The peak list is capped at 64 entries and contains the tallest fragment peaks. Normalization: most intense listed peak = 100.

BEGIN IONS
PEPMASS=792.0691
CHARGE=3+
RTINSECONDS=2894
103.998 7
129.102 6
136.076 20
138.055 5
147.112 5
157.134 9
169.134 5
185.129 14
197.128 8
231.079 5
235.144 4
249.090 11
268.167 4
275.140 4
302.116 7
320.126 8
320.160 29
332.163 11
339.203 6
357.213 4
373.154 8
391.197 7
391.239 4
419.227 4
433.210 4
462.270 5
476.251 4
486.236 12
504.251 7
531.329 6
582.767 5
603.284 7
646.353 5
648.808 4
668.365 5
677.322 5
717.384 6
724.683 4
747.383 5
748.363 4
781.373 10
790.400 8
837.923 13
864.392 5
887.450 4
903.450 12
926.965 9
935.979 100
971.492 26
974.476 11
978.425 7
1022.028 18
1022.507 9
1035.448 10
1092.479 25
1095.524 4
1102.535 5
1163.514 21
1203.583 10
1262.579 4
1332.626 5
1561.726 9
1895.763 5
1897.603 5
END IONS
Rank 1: IAM[Oxidation]TAPVITQETQAGEADQQKK [0.99]
Modified residues: oxidation on M3 | Chemical formula: C99H168N28O37S | Theoretical neutral mass: 2373.1846 Da | Precursor mass error: +0.4 ppm | Matched intensity: 60% | Neutral mass: 2373.185 Da
Peaks accounted for:
* 129.102 = y1-H2O
* 147.112 = y1
* 157.134 = a2
* 169.134 = internal PV-CO
* 185.129 = b2
* 197.128 = internal PV
* 231.079 = internal M[Oxidation]T-H2O
* 249.090 = internal M[Oxidation]T
* 268.167 = b3-CH4SO
* 302.116 = internal AM[Oxidation]T-H2O
* 320.126 = internal AM[Oxidation]T
* 332.163 = b3
* 433.210 = b4
* 476.251 = a5
* 486.236 = b5-H2O
* 504.251 = b5
* 531.329 = y4
* 646.353 = y5
* 717.384 = y6
* 781.373 = y14²⁺
* 837.923 = y15²⁺
* 887.450 = y16²⁺
* 903.450 = y8
* 926.965 = y17-H2O²⁺
* 935.979 = y17²⁺
* 971.492 = y18²⁺
* 974.476 = y9
* 1022.028 = y19²⁺
* 1095.524 = y20²⁺
* 1102.535 = y10
* 1203.583 = y11
* 1332.626 = y12
* 1561.726 = y14
Looks chimeric with: VGYVAGGGGGGFGGANER/2 at m/z 791.37, with b3 320.160, b4 419.227, y6 603.284, y9 864.392, y13 1092.479, y14 1163.514, y15 1262.579

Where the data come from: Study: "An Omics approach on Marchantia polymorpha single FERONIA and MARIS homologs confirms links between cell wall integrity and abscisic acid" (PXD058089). The sample was sourced from Marchantia polymorpha. Conditions of this sample: run type: fraction series; material: thallus with rhizoids; pooled conditions: Tak-1, Tak-2, Mpfer-1, Mpmri-1; extract: strong cation exchange fractionation; fraction: SCX fraction 5. Digestion: trypsin. MS2 spectra: HCD, acquired on Q Exactive Plus.